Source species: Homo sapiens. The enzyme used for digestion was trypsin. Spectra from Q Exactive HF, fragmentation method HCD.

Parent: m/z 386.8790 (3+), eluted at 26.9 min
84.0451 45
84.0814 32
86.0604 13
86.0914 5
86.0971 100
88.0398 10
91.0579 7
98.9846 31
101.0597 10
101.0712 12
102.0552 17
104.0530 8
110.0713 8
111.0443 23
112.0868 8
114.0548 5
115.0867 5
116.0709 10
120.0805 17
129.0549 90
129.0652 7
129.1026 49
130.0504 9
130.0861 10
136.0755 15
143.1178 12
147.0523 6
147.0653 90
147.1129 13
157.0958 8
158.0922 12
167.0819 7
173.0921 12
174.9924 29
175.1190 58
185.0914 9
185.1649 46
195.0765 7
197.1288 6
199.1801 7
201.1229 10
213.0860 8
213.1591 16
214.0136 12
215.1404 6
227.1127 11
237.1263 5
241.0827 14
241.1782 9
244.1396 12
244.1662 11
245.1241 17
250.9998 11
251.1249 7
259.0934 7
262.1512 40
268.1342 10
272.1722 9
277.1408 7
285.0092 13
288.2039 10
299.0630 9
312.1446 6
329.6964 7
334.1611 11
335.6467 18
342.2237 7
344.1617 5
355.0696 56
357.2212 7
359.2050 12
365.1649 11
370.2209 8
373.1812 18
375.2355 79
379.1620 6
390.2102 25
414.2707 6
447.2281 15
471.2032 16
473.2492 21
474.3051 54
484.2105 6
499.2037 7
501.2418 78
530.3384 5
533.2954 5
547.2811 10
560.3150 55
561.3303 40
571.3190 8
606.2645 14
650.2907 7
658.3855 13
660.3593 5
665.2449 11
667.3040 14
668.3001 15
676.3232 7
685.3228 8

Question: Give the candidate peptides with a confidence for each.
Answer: SREQPSVLSR
Est. probability: 99%

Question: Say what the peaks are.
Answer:
ion	m/z
imm E-H2O	84.05
imm L/I	86.10
imm Q	101.07
imm E	102.06
imm R-NH3	112.09
y1-NH3	158.09
y1	175.12
b2-NH3	227.11
b2	244.14
y2-NH3	245.12
b4(2+)	251.12
y2	262.15
y6(2+)	329.70
b6-H2O(2+)	334.16
y3-H2O	357.22
b3	373.18
y3	375.24
a4	473.25
y4	474.31
b4-NH3	484.21
b4	501.24
y5	561.33
y6	658.39
b6-H2O	667.30
b6-NH3	668.30
b6	685.32

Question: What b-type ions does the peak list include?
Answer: b2, b3, b4 and b6.

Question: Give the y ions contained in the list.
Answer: y1, y2, y3, y4, y5 and y6.

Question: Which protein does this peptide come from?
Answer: Leucine zipper protein 1 (LUZP1, Q86V48), residues 467 to 476.